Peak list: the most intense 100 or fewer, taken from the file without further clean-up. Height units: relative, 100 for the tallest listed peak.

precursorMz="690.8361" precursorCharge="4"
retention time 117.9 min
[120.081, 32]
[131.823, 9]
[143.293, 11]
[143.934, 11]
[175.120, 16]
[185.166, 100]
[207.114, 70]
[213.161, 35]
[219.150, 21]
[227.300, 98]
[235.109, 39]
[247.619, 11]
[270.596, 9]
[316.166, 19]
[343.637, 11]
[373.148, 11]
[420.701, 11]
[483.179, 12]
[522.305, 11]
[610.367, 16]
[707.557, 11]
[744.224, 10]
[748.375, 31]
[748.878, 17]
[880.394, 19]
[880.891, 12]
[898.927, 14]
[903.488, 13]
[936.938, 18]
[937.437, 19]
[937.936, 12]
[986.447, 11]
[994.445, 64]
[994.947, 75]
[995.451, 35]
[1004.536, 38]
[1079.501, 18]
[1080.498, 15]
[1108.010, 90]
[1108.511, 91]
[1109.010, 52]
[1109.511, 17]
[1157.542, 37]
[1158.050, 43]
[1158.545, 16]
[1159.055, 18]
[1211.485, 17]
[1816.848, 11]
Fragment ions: {"120.08": "immonium F", "175.12": "y1", "185.17": "a2", "207.11": "internal-SF-CO", "213.16": "b2", "235.11": "internal-SF", "522.31": "y4", "748.38": "y12++", "748.88": "y12++ iso1", "880.39": "y14++", "880.89": "y14++ iso1", "903.49": "y7", "936.94": "y15++", "937.44": "y15++ iso1", "937.94": "y15++ iso2", "994.45": "y16++", "994.95": "y16++ iso1", "995.45": "y16++ iso2", "1004.54": "y8", "1079.50": "y18++", "1108.01": "y19++", "1108.51": "y19++ iso1", "1109.01": "y19++ iso2", "1109.51": "y19++ iso3", "1157.54": "y20++", "1158.05": "y20++ iso1", "1158.55": "y20++ iso2", "1159.06": "y20++ iso3"}
Peptide: IVSFVGGIDLC[Methylthio]DGRYDTPFHSLFR, probability 50%; else IVSFVGGLDLC[Methylthio]DGRYDTPFHSLFR, probability 50%
Measured neutral mass: 2759.315 Da

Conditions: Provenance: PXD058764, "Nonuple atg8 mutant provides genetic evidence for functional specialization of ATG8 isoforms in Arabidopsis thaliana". The sample is from Arabidopsis thaliana. Recorded for this sample: strain: Col-0; material: seedlings, 7-day-old; extract: streptavidin pull-down of biotinylated proteins, on-bead trypsin digest. Protease used: trypsin. Mass spectrometer: Orbitrap Exploris 480. Fragmentation method: HCD.